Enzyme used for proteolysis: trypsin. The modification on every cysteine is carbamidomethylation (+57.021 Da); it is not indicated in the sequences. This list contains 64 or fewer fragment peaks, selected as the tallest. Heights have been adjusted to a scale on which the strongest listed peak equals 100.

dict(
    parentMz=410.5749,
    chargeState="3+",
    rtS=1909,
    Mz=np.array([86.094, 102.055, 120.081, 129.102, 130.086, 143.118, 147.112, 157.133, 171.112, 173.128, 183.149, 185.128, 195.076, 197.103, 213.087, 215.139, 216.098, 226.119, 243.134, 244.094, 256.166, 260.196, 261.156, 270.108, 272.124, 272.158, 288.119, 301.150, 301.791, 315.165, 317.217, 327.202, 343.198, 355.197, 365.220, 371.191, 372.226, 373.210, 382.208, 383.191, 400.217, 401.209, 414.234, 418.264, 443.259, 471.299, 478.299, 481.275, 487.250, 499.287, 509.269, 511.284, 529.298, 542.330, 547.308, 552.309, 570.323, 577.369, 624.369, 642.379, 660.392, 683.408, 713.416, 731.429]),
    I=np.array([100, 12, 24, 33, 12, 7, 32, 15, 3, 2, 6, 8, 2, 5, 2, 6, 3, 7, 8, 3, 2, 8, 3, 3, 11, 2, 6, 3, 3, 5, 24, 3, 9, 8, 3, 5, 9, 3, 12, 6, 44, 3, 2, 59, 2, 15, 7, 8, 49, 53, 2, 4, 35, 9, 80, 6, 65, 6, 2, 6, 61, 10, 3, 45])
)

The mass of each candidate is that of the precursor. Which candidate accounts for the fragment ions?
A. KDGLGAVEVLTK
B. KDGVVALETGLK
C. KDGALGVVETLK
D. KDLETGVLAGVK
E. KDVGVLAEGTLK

The answer is B. b and y ions matched in the spectrum: 3 for A, 12 for B, 3 for C, 1 for D and 9 for E.

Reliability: 99%
Interpreted peaks: imm. L/I (86.09); imm. E (102.06); y1-H2O (129.10); y1-NH3 (130.09); internal VA-CO (143.12); y1 (147.11); internal AL-CO (157.13); internal VA (171.11); internal AL (185.13); internal LE-CO (215.14); b2-H2O (226.12); internal LE (243.13); internal GVV (256.17); y2 (260.20); internal ETG-H2O (270.11); internal DGV (272.12); internal TGL (272.16); internal ETG (288.12); b3 (301.15); y3 (317.22); internal GVVA (327.20); internal DGVV (371.19); a4 (372.23); b4-H2O (382.21); b4-NH3 (383.19); b4 (400.22); y4 (418.26); b5-H2O (481.28); b5 (499.29); y5-H2O (529.30); a6 (542.33); y5 (547.31); b6-H2O (552.31); b6 (570.32); y6-H2O (642.38); y6 (660.39); b7 (683.41); y7-H2O (713.42); y7 (731.43)